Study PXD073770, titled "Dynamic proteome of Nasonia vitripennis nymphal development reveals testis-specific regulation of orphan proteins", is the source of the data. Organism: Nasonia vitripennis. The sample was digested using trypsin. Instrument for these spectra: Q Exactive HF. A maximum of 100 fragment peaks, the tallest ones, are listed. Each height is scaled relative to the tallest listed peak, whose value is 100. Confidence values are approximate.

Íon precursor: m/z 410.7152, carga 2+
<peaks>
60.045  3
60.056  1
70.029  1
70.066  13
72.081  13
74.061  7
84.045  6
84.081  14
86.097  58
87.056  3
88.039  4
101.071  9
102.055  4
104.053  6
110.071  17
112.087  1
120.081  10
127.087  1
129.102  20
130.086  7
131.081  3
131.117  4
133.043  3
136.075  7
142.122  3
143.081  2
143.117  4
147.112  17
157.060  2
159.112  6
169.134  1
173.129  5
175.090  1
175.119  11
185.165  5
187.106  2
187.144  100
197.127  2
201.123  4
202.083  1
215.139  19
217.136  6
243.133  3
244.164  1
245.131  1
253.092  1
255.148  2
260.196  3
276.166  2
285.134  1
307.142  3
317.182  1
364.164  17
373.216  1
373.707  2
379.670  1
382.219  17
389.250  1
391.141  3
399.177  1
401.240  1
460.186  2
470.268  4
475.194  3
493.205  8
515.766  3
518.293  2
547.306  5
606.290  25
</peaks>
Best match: TILEGC[+57.0215]K
Confidence in the match: 0.99
Chemical formula: C34H61N9O12S | Precursor mass error: -0.2 ppm | Cleavages seen: 5 of 6 | Precursor neutral mass: 819.416 Da | Order not shown by the fragments: T1-I2
Ions assigned:
a1: 74.06
immonium E-H2O: 84.05
immonium K-NH3: 84.08
immonium L/I: 86.10
immonium E: 102.06
y1-H2O: 129.10
y1-NH3: 130.09
immonium C(cam): 133.04
y1: 147.11
a2: 187.14
b2-H2O: 197.13
b2: 215.14
int. LE: 243.13
y2: 307.14
y3: 364.16
int. LEGC[+57.0215]: 460.19
y4-H2O: 475.19
y4: 493.21
y5: 606.29